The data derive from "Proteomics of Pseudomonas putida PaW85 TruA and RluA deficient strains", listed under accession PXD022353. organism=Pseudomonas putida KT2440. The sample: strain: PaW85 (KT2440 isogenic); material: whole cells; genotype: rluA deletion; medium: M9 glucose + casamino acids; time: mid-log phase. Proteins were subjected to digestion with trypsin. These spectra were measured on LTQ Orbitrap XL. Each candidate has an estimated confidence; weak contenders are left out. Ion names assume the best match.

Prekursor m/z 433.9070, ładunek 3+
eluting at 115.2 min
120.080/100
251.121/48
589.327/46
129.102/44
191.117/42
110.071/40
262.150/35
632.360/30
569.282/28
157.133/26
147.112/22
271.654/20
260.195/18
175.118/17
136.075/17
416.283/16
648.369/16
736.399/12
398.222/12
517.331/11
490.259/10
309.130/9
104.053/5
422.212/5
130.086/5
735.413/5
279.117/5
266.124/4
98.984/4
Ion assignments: 147.112 = y1, 260.195 = y2, 416.283 = y4, 517.331 = y5, 632.360 = y6, 309.130 = b3, 422.212 = b4, 569.282 = b5, 129.102 = y1-H2O, 130.086 = y1-NH3, 110.071 = Imm-H, 120.080 = Imm-F
Top candidate: NGHLFVDTGVIK, 50%; alternatively NGHLFVDTGVLK, 50%
I/L variants: identical fragment masses.
Neutral mass: 1298.699 Da